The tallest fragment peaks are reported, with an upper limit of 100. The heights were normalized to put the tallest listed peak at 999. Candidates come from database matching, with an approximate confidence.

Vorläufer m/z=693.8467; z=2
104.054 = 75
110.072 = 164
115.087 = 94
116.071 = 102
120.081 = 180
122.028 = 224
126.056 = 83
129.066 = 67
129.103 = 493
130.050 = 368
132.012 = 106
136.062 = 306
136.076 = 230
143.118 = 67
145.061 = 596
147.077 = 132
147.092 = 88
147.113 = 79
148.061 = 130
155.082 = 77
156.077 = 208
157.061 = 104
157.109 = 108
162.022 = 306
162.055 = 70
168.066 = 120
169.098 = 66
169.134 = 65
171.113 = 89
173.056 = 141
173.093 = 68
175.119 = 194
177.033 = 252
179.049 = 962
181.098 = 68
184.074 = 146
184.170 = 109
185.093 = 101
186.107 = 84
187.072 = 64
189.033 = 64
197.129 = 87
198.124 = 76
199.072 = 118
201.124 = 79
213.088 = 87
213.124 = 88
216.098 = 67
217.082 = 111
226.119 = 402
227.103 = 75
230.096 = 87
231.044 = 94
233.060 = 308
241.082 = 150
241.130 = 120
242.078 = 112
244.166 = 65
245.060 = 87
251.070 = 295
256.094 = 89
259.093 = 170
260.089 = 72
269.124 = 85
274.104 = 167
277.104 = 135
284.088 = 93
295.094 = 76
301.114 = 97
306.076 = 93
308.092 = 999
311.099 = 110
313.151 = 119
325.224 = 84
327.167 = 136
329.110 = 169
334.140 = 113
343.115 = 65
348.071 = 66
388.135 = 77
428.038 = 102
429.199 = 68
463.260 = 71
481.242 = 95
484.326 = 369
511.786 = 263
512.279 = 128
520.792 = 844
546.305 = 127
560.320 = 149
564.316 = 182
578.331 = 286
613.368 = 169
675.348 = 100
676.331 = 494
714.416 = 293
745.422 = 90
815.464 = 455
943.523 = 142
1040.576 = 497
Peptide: GDSSPQTTEPVLR
ID confidence: 99%
Molecular formula: C57H95N17O23
Calculated mass: 1385.6787 Da
Matched intensity: 28%
Bonds covered: 9 of 12
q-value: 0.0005
Source protein: Z-DNA-binding protein 1 (Zbp1, Q9QY24)
Protein's organism: Mus musculus
Observed mass: 1385.679 Da
Peak assignments: 145.061 a2, 157.109 y1-H2O, 173.056 b2, 175.119 y1, 242.078 b3-H2O, 260.089 b3, 313.151 internal-SPQ, 327.167 internal-PQT, 329.110 b4-H2O, 429.199 internal-TTEP, 463.260 y8-H2O^2, 484.326 y4, 511.786 y9-H2O^2, 512.279 y9-NH3^2, 520.792 y9^2, 613.368 y5, 714.416 y6, 815.464 y7, 943.523 y8, 1040.576 y9

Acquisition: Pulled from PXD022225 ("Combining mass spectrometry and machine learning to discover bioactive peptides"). The material is from Mus musculus. Peptidome map of seven metabolically active mouse tissues (liver, muscle, ileum, brain, pancreas, epididymal and subcutaneous fat) from four diabetes-research mouse groups: leptin receptor-deficient db/db versus db/+ on C57BL/KS, and C57BL/6J on low-fat versus high-fat diet, with 12 animals per group. The data were used to train a machine learning model that ranks candidate bioactive peptides, some of which were then tested for function. There was no protease digestion in this experiment. Precursors were fragmented using HCD.